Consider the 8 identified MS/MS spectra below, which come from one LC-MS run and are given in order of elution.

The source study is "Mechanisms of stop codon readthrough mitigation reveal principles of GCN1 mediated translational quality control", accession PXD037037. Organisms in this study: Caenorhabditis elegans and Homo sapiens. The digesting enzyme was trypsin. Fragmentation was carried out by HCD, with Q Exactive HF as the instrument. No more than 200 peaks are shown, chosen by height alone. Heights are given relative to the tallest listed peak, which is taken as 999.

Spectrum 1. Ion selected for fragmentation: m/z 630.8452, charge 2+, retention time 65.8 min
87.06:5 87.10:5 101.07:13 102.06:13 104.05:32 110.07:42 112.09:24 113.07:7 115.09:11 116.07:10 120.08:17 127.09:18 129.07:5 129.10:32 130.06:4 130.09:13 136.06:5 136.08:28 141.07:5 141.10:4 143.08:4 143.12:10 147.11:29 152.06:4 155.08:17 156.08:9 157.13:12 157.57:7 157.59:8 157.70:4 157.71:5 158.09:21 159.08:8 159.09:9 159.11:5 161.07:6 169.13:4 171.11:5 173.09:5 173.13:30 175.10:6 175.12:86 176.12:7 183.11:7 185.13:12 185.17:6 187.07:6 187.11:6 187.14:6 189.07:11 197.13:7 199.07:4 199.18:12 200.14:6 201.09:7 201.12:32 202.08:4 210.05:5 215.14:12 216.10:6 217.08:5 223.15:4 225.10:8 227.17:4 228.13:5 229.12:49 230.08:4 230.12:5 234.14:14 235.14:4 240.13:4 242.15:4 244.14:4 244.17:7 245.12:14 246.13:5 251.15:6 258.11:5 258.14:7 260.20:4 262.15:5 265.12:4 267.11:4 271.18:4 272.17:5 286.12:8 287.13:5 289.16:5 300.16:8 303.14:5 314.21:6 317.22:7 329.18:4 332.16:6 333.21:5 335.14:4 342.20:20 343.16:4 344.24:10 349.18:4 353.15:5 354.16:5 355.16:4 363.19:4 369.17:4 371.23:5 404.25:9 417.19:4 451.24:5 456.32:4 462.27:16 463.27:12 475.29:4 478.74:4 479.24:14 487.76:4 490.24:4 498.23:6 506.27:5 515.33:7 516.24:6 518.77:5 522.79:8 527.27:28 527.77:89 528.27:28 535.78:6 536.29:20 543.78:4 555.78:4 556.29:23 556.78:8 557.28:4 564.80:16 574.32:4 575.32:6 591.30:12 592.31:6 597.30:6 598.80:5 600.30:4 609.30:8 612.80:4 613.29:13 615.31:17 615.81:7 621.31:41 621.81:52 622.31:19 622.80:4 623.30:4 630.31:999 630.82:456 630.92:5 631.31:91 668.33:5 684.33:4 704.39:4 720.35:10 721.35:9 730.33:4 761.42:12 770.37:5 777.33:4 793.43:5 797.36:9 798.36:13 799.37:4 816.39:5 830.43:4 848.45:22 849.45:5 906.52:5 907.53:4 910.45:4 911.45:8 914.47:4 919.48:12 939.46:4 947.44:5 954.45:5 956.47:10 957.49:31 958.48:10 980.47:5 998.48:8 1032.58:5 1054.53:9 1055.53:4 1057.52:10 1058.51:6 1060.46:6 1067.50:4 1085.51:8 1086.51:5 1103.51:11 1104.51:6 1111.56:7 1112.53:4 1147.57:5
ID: IDLASGGTAAAVSK
Estimated confidence: almost certain
Mass error: +2.9 ppm; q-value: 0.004
Peak identities: 147.11: y1; 234.14: y2; 333.21: y3; 404.25: y4; 475.29: y5; 704.39: y8; 761.42: y9; 848.45: y10; 919.48: y11; 1032.58: y12; 229.12: b2; 342.20: b3; 129.10: y1-H2O; 130.09: y1-NH3; 830.43: y10-H2O; 451.24: y11-H2O^2; 910.45: b11-H2O; 201.12: a2; 314.21: a3; 849.45: y10+i

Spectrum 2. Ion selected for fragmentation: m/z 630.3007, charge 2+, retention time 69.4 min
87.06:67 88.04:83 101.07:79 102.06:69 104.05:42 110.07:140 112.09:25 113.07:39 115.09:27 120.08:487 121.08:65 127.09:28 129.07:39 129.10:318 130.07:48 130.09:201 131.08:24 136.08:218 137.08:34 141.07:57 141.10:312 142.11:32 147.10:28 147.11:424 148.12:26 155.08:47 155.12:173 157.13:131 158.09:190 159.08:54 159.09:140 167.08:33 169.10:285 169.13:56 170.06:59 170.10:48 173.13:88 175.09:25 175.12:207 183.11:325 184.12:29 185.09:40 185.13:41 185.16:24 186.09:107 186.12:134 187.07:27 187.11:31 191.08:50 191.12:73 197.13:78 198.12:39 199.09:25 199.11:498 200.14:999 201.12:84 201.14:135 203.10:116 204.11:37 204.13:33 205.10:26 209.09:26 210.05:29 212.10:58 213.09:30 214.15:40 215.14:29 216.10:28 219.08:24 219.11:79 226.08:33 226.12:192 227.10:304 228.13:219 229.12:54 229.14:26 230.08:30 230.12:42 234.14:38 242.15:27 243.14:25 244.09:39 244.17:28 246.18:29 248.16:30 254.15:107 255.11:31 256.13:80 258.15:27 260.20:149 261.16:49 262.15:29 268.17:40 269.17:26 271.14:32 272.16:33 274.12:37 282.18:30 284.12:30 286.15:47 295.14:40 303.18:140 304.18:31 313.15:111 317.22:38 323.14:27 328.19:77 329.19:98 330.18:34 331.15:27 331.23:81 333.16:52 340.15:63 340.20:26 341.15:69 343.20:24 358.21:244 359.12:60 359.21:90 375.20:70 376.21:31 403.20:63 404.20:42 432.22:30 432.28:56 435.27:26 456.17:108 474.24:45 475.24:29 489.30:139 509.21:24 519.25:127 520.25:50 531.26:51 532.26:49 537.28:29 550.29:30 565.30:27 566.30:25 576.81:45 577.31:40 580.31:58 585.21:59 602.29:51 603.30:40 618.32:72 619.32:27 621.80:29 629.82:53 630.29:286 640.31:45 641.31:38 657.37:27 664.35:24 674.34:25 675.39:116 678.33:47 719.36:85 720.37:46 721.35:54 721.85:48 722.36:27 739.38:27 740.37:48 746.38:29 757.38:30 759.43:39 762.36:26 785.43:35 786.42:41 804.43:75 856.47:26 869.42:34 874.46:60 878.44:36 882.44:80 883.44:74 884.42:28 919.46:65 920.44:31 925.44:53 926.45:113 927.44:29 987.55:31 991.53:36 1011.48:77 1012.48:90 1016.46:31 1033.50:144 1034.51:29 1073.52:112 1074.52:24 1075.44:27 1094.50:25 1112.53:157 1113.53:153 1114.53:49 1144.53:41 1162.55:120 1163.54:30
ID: PENDEWGTALK
Estimated confidence: almost certain
Mass error: +3.1 ppm; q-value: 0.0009
Peak identities: 147.11: y1; 260.20: y2; 331.23: y3; 432.28: y4; 489.30: y5; 675.39: y6; 804.43: y7; 919.46: y8; 1033.50: y9; 1162.55: y10; 227.10: b2; 341.15: b3; 456.17: b4; 585.21: b5; 129.10: y1-H2O; 130.09: y1-NH3; 657.37: y6-H2O; 329.19: y6-H2O^2; 786.42: y7-H2O; 1016.46: y9-NH3; 1144.53: y10-H2O; 209.09: b2-H2O; 323.14: b3-H2O; 199.11: a2; 313.15: a3; 621.80: prec-NH3^2; 212.10: internal GTA-H2O; 230.12: internal GTA; 359.12: internal END; 87.06: N immonium; 88.04: D immonium; 102.06: E immonium; 159.09: W immonium; 148.12: y1+i; 1034.51: y9+i; 1163.54: y10+i

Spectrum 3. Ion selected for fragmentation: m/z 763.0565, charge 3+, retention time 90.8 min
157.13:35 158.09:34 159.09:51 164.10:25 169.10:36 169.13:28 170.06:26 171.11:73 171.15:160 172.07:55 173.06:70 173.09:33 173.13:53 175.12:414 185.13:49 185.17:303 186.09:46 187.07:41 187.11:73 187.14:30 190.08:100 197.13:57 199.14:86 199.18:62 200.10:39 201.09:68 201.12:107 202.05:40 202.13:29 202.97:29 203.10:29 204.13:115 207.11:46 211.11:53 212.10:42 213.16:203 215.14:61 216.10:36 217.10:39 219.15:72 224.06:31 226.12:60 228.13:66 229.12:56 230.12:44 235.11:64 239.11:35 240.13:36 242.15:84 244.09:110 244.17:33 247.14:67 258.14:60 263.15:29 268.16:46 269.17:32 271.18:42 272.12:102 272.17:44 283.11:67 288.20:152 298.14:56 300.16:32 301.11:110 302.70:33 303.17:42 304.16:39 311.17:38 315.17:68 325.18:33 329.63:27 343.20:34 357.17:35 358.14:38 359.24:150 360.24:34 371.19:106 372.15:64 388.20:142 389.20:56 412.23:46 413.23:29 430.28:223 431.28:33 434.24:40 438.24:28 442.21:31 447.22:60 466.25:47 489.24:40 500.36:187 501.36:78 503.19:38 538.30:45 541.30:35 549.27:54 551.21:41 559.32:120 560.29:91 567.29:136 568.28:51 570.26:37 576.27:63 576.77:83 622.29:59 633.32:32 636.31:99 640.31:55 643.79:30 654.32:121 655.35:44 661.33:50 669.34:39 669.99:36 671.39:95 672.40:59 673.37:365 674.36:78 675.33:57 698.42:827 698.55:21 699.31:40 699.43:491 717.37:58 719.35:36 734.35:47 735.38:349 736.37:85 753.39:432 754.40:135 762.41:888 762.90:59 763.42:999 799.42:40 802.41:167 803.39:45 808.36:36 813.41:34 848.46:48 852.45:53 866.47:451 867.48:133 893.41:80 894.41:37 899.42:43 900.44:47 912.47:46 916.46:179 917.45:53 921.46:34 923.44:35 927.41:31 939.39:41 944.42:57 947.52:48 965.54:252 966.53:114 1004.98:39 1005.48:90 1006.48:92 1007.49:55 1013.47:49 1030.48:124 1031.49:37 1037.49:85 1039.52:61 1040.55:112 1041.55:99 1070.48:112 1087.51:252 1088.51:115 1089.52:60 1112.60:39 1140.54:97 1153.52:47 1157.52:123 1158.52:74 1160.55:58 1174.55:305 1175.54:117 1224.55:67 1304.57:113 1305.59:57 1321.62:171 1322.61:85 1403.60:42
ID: ISQHTSVIVFSGNNENEAAIR at M+1
Estimated confidence: almost certain
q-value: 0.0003
Peak identities: 175.12: y1; 288.20: y2; 359.24: y3; 430.28: y4; 559.32: y5; 673.37: y6; 802.41: y7; 916.46: y8; 1030.48: y9; 1087.51: y10; 1174.55: y11; 1321.62: y12; 201.12: b2; 466.25: b4; 567.29: b5; 654.32: b6; 753.39: b7; 866.47: b8; 965.54: b9; 1112.60: b10; 158.09: y1-NH3; 271.18: y2-NH3; 655.35: y6-H2O; 899.42: y8-NH3; 1013.47: y9-NH3; 1070.48: y10-NH3; 1157.52: y11-NH3; 1304.57: y12-NH3; 311.17: b3-H2O; 549.27: b5-H2O; 636.31: b6-H2O; 735.38: b7-H2O; 848.46: b8-H2O; 947.52: b9-H2O; 173.13: a2; 438.24: a4; 157.13: internal AI-CO; 169.10: internal SV-H2O; 172.07: internal GN; 173.09: internal EA-CO; 185.13: internal AI; 185.17: internal VI-CO; 187.11: internal SV; 201.09: internal EA; 207.11: internal FS-CO; 213.16: internal VI; 216.10: internal SQ; 217.10: internal FS-H2O; 219.15: internal VF-CO; 235.11: internal FS; 239.11: internal HT; 244.09: internal NE; 247.14: internal VF; 272.12: internal EAA; 358.14: internal NNE; 202.13: b2+i; 360.24: y3+i; 431.28: y4+i; 867.48: b8+i; 1031.49: y9+i; 1088.51: y10+i; 1089.52: y10+2i; 1158.52: y11-NH3+i; 1175.54: y11+i; 1322.61: y12+i

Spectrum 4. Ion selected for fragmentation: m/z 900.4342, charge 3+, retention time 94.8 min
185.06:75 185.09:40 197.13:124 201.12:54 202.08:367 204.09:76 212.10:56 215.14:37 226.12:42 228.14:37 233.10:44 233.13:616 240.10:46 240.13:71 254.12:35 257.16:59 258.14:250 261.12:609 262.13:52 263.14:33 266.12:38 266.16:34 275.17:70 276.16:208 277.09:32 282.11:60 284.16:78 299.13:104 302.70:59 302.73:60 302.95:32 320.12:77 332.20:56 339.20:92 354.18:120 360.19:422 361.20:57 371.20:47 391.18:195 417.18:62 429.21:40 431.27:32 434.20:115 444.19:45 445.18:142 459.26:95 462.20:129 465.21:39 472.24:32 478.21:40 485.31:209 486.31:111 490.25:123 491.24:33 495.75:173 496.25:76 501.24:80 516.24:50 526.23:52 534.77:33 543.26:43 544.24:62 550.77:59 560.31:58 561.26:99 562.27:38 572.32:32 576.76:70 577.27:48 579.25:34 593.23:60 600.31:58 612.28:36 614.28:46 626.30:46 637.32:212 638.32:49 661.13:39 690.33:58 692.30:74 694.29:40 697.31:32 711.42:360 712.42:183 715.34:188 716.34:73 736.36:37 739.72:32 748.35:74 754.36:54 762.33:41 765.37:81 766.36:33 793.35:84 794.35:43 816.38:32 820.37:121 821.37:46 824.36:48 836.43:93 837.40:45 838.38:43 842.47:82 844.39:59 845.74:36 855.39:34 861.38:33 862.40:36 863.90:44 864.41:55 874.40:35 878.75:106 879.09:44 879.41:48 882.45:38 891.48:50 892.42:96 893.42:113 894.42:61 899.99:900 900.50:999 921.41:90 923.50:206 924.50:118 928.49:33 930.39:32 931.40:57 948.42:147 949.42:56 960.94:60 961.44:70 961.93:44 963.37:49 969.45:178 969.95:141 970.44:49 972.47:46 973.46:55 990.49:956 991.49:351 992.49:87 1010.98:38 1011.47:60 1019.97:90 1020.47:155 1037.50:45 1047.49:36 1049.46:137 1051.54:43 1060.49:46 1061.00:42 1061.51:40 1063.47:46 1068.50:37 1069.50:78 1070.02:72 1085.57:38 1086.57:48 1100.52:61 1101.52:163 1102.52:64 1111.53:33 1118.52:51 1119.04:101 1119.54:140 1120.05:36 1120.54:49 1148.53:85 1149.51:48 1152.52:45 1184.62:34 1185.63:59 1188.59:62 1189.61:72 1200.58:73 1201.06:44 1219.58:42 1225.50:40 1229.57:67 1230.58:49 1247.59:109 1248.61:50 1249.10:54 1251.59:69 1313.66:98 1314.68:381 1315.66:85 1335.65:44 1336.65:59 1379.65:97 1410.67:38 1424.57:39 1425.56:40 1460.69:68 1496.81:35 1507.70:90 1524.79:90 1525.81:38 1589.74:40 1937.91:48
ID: SNPYVVTPNHEDVQQPGAQFVDEK at M+1
Estimated confidence: almost certain
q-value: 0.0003
Peak identities: 276.16: y2; 391.18: y3; 490.25: y4; 637.32: y5; 765.37: y6; 893.42: y8; 990.49: y9; 495.75: y9^2; 1460.69: y13; 1589.74: y14; 863.90: y15^2; 1937.91: y17; 969.45: y17^2; 1019.97: y18^2; 1069.50: y19^2; 1119.04: y20^2; 1200.58: y21^2; 202.08: b2; 299.13: b3; 462.20: b4; 561.26: b5; 972.47: b9; 258.14: y2-H2O; 472.24: y4-H2O; 748.35: y6-NH3; 973.46: y9-NH3; 1100.52: y10-H2O; 1101.52: y10-NH3; 550.77: y10-H2O^2; 1229.57: y11-NH3; 855.39: y15-NH3^2; 960.94: y17-NH3^2; 1010.98: y18-H2O^2; 1011.47: y18-NH3^2; 1060.49: y19-H2O^2; 185.06: b2-NH3; 282.11: b3-NH3; 444.19: b4-H2O; 445.18: b4-NH3; 543.26: b5-H2O; 544.24: b5-NH3; 434.20: a4; 226.12: internal PGA; 354.18: internal QQP; 360.19: internal PYV; 459.26: internal PYVV; 478.21: internal PNHE; 501.24: internal PGAQF; 560.31: internal PYVVT; 593.23: internal PNHED; 600.31: internal PGAQFV; 692.30: internal PNHEDV; 361.20: internal PYV+i; 496.25: y9^2+i; 562.27: b5+i; 638.32: y5+i; 864.41: y15^2+i; 894.42: y8+i; 961.44: y17-NH3^2+i; 969.95: y17^2+i; 991.49: y9+i; 992.49: y9+2i; 1020.47: y18^2+i; 1061.00: y19-H2O^2+i; 1061.51: y19-H2O^2+2i; 1102.52: y10-NH3+i; 1119.54: y20^2+i; 1120.05: y20^2+2i; 1120.54: y20^2+3i; 1230.58: y11-NH3+i

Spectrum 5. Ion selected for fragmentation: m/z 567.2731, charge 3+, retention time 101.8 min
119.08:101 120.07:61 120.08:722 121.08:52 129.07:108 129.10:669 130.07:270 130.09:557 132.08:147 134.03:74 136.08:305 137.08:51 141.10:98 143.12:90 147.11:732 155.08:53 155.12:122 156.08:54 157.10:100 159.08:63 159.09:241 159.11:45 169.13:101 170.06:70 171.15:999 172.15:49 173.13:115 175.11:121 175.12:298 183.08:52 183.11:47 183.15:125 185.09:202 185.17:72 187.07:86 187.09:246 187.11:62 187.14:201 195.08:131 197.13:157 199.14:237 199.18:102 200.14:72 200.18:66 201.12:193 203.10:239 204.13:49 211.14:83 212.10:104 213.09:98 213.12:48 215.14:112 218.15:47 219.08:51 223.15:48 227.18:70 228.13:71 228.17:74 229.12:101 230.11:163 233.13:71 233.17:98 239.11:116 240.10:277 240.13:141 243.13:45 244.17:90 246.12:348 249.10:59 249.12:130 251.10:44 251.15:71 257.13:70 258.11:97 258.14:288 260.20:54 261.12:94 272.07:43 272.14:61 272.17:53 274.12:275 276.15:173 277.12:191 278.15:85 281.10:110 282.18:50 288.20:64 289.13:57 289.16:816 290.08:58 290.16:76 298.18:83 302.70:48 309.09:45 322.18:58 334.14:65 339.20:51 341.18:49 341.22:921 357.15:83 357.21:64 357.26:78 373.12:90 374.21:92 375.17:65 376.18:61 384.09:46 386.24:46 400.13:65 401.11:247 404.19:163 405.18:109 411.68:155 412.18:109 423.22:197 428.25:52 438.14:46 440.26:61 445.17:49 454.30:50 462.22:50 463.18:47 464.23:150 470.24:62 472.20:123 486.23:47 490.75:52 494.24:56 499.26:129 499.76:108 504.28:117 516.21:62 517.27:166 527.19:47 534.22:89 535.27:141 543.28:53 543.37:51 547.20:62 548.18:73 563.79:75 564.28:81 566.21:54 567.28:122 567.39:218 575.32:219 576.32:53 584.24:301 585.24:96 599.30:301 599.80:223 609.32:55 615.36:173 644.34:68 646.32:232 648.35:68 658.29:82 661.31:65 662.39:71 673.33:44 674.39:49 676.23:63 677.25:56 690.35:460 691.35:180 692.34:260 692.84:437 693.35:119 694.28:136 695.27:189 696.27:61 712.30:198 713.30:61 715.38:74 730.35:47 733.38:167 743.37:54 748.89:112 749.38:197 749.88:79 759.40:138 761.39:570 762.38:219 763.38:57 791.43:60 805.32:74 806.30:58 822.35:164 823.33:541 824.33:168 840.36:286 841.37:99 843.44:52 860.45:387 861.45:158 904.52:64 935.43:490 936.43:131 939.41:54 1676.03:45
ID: KVEFADAVQQ[+0.9840]C[+57.0215]FEK
Estimated confidence: highly likely
Mass error: +3.0 ppm; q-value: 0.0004
Peak identities: 147.11: y1; 276.15: y2; 423.22: y3; 712.30: y5; 840.36: y6; 939.41: y7; 228.17: b2; 357.21: b3; 504.28: b4; 575.32: b5; 690.35: b6; 761.39: b7; 860.45: b8; 129.10: y1-H2O; 130.09: y1-NH3; 258.14: y2-H2O; 694.28: y5-H2O; 695.27: y5-NH3; 822.35: y6-H2O; 823.33: y6-NH3; 411.68: y6-H2O^2; 211.14: b2-NH3; 339.20: b3-H2O; 673.33: b6-NH3; 743.37: b7-H2O; 843.44: b8-NH3; 200.18: a2; 334.14: internal FAD; 405.18: internal FADA; 463.18: internal EFAD; 120.08: F immonium; 121.08: F immonium+i; 412.18: y6-H2O^2+i; 576.32: b5+i; 691.35: b6+i; 696.27: y5-NH3+i; 713.30: y5+i; 824.33: y6-NH3+i; 841.37: y6+i; 861.45: b8+i

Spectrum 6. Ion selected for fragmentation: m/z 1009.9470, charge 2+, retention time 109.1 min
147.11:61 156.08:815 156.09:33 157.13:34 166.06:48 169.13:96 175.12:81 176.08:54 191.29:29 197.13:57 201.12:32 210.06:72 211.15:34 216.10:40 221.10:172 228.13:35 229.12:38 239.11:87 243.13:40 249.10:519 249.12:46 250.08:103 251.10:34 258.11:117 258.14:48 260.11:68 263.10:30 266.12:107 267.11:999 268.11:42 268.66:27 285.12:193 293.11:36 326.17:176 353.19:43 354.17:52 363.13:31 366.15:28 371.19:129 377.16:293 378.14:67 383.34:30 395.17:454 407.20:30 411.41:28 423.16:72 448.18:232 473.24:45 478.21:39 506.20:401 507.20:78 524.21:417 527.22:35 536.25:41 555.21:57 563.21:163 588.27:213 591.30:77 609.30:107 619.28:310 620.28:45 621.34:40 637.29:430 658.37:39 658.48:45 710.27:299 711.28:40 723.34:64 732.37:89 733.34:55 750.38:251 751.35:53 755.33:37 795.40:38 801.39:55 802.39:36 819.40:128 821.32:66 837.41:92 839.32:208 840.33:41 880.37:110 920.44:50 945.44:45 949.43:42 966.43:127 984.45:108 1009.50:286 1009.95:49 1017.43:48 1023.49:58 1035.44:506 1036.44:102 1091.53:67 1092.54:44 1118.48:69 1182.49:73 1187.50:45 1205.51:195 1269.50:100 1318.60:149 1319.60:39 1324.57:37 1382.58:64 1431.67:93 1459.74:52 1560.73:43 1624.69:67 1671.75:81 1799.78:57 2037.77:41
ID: EHQELLSM[+15.9949]PVEFDYEH
Estimated confidence: almost certain
Mass error: +3.3 ppm; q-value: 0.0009
Peak identities: 156.08: y1; 285.12: y2; 448.18: y3; 563.21: y4; 710.27: y5; 839.32: y6; 1035.44: y8; 1182.49: y9; 1269.50: y10; 1382.58: y11; 1624.69: y13; 267.11: b2; 395.17: b3; 524.21: b4; 637.29: b5; 750.38: b6; 837.41: b7; 984.45: b8; 821.32: y6-H2O; 1017.43: y8-H2O; 1118.48: y9-CH4SO; 1205.51: y10-CH4SO; 1318.60: y11-CH4SO; 1431.67: y12-CH4SO; 1560.73: y13-CH4SO; 249.10: b2-H2O; 377.16: b3-H2O; 378.14: b3-NH3; 506.20: b4-H2O; 619.28: b5-H2O; 732.37: b6-H2O; 733.34: b6-NH3; 819.40: b7-H2O; 920.44: b8-CH4SO; 966.43: b8-H2O; 239.11: a2; 609.30: a5; 169.13: internal PV-CO; 197.13: internal PV; 201.12: internal LS; 229.12: internal VE; 243.13: internal EL; 258.11: internal QE; 263.10: internal FD; 266.12: internal HQ; 293.11: internal YE; 326.17: internal PVE; 371.19: internal QEL; 473.24: internal PVEF; 588.27: internal PVEFD; 268.11: b2+i; 620.28: b5-H2O+i; 711.28: y5+i; 1036.44: y8+i; 1319.60: y11-CH4SO+i

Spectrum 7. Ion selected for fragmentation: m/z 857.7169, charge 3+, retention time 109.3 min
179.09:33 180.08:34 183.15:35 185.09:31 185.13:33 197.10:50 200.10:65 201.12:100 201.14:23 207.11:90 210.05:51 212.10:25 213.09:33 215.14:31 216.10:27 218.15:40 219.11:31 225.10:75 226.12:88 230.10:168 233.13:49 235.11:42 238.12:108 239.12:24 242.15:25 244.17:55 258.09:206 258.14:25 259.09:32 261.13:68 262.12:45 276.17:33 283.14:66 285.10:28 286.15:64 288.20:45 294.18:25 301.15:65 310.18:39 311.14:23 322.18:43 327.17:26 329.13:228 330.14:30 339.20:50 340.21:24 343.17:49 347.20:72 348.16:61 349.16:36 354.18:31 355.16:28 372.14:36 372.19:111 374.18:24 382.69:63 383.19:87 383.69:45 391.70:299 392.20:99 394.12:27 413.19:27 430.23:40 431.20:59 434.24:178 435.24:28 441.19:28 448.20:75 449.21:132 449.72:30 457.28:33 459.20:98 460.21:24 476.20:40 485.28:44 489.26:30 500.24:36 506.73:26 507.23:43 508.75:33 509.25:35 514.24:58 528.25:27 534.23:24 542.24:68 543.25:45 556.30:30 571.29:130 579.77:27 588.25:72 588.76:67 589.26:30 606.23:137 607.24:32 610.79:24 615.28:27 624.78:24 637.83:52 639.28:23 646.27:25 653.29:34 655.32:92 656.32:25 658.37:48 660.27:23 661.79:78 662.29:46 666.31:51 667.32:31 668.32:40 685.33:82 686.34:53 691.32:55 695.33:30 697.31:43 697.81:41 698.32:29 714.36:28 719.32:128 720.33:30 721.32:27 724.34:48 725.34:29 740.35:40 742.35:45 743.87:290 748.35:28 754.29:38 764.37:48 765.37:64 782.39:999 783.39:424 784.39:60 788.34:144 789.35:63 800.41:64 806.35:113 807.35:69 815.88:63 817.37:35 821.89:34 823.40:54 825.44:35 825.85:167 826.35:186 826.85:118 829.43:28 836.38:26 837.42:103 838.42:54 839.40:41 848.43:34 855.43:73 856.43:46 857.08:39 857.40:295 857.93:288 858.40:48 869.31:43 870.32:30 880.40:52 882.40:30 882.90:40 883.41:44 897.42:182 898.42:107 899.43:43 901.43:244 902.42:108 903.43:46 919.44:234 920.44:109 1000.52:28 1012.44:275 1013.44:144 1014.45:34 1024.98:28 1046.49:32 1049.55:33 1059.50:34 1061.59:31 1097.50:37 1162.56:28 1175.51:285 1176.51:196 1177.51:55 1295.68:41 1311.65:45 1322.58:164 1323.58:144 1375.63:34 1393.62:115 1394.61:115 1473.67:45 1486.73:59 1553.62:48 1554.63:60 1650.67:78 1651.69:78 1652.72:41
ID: SFSHM[+15.9949]LSLPC[+57.0215]AFYDDPNHSATR at M+2
Estimated confidence: almost certain
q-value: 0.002
Peak identities: 276.17: y2; 347.20: y3; 434.24: y4; 571.29: y5; 286.15: y5^2; 685.33: y6; 343.17: y6^2; 782.39: y7; 391.70: y7^2; 897.42: y8; 449.21: y8^2; 1012.44: y9; 506.73: y9^2; 1175.51: y10; 588.25: y10^2; 1322.58: y11; 661.79: y11^2; 1393.62: y12; 697.31: y12^2; 825.85: y14^2; 882.40: y15^2; 235.11: b2; 459.20: b4; 606.23: b5; 719.32: b6; 806.35: b7; 919.44: b8; 508.75: b9^2; 1394.61: b12; 667.32: y6-H2O; 668.32: y6-NH3; 764.37: y7-H2O; 765.37: y7-NH3; 382.69: y7-H2O^2; 383.19: y7-NH3^2; 880.40: y8-NH3; 441.19: b4-H2O; 542.24: b5-CH4SO; 655.32: b6-CH4SO; 742.35: b7-CH4SO; 788.34: b7-H2O; 855.43: b8-CH4SO; 901.43: b8-H2O; 615.28: b11-H2O^2; 207.11: a2; 431.20: a4; 691.32: a6; 185.09: internal DP-CO; 197.10: internal SH-CO; 201.12: internal LS; 212.10: internal PN; 213.09: internal DP; 219.11: internal AF; 225.10: internal SH; 230.10: internal PC[+57.0215]-CO; 233.13: internal M[+15.9949]L-CO; 258.09: internal PC[+57.0215]; 261.13: internal M[+15.9949]L; 283.14: internal FY-CO; 285.10: internal HM[+15.9949]; 311.14: internal FY; 329.13: internal PC[+57.0215]A; 349.16: internal PNH; 394.12: internal YDD; 476.20: internal PC[+57.0215]AF; 507.23: internal PNHSA; 754.29: internal PC[+57.0215]AFYD; 259.09: internal PC[+57.0215]+i; 383.69: y7-NH3^2+i; 392.20: y7^2+i; 435.24: y4+i; 509.25: b9^2+i; 588.76: y10^2+i; 589.26: y10^2+2i; 607.24: b5+i; 656.32: b6-CH4SO+i; 662.29: y11^2+i; 686.34: y6+i; 697.81: y12^2+i; 698.32: y12^2+2i; 720.33: b6+i; 783.39: y7+i; 784.39: y7+2i; 789.35: b7-H2O+i; 807.35: b7+i; 826.35: y14^2+i; 826.85: y14^2+2i; 856.43: b8-CH4SO+i; 882.90: y15^2+i; 883.41: y15^2+2i; 898.42: y8+i; 899.43: y8+2i; 902.42: b8-H2O+i; 903.43: b8-H2O+2i; 920.44: b8+i; 1176.51: y10+i; 1177.51: y10+2i; 1323.58: y11+i

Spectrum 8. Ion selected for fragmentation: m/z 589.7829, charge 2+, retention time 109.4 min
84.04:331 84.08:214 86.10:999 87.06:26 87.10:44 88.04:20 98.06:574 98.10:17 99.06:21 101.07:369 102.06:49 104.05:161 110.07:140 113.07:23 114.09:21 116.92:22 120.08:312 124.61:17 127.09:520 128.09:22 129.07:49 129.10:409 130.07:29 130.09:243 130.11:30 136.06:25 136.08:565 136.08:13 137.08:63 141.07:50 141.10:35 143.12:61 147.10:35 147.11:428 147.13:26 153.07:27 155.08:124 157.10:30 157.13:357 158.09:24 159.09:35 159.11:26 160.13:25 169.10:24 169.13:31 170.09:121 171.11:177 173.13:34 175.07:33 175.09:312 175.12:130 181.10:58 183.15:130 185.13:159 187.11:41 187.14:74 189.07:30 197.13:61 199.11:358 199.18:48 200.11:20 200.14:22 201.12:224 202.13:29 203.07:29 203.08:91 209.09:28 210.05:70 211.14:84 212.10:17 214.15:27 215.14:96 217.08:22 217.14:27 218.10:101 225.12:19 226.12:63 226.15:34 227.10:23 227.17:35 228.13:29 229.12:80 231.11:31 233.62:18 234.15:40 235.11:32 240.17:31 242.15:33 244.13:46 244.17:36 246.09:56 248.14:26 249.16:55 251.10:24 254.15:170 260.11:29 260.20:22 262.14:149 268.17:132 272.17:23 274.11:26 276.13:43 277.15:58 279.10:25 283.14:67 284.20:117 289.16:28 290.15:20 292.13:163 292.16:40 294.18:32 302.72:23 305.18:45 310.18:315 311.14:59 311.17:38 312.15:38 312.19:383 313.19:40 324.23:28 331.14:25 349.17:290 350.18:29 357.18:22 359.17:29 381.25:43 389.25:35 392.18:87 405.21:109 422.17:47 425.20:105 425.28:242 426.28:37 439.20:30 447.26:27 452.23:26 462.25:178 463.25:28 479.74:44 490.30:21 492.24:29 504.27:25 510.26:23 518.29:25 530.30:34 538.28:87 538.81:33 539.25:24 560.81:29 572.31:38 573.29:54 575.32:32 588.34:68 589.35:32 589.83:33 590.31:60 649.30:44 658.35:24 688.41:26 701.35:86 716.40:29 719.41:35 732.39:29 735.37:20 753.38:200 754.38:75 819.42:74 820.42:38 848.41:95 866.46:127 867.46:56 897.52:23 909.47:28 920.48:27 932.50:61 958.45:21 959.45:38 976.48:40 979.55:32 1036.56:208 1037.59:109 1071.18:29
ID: AMQFYLDYK
Estimated confidence: highly likely
Mass error: +2.9 ppm; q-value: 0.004
Peak identities: 147.11: y1; 310.18: y2; 425.20: y3; 538.28: y4; 701.35: y5; 848.41: y6; 976.48: y7; 203.08: b2; 331.14: b3; 129.10: y1-H2O; 130.09: y1-NH3; 292.16: y2-H2O; 958.45: y7-H2O; 959.45: y7-NH3; 479.74: y7-H2O^2; 175.09: a2; 392.18: internal YLD; 439.20: internal QFY; 539.25: internal FYLD; 84.04: Q-NH3 immonium; 84.08: K-NH3 immonium; 86.10: L/I immonium; 88.04: D immonium; 101.07: Q immonium; 104.05: M immonium; 120.08: F immonium; 136.08: Y immonium; 87.10: L/I immonium+i; 130.11: y1-H2O+i; 137.08: Y immonium+i